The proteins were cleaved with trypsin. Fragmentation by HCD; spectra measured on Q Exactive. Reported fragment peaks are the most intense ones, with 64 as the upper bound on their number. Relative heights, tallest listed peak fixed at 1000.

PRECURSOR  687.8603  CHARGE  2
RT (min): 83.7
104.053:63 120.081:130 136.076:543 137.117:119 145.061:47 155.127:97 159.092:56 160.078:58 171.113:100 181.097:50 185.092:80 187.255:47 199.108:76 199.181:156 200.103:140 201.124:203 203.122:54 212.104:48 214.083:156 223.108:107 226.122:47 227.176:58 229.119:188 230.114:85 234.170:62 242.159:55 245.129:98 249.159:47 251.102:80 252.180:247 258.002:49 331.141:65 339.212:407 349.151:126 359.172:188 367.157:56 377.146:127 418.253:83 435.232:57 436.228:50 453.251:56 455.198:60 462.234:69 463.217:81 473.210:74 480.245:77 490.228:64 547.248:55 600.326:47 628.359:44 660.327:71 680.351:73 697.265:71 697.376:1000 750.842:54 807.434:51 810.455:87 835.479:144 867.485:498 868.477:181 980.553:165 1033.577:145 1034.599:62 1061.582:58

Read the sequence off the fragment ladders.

The precursor sits at m/z 687.8603 with charge 2+, so the neutral mass is 1373.706 Da.

y series, reading in from the C-terminus, initial value water plus a proton (19.018):
y1 155.127: +136.109 = K(+8.01)
y2 242.159: +87.032 = S
y3 339.212: +97.053 = P
y4 453.251: +114.039 = N
y5 600.326: +147.075 = F
y6 697.376: +97.050 = P
y7 810.455: +113.079 = L/I
y8 867.485: +57.030 = G
y9 980.553: +113.068 = L/I
Last y -> MH+ (whole peptide): 394.16 = residues left unassigned

Result: (394.16 Da)LGLPFNPSK[Label:13C(6)15N(2)], incomplete where a mass is shown. Each L may be isoleucine.

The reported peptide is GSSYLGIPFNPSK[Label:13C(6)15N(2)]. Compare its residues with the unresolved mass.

GSSY weighs 394.149, for the gap of 394.16.
Peptide mass: 1373.707 Da (calculated).

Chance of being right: 0.99
Annotated peaks:
120.081: immonium F
136.076: immonium Y
137.117: y1-H2O
145.061: b2
155.127: y1
171.113: internal LG
185.092: internal PS
212.104: internal NP
214.083: b3-H2O
223.108: internal SY-CO
242.159: y2
245.129: internal PF
251.102: internal SY
339.212: y3
359.172: internal PFN
377.146: b4-H2O
436.228: y4-NH3
453.251: y4
490.228: b5-H2O
547.248: b6-H2O
600.326: y5
660.327: b7-H2O
680.351: y6-NH3
697.376: y6
810.455: y7
867.485: y8
980.553: y9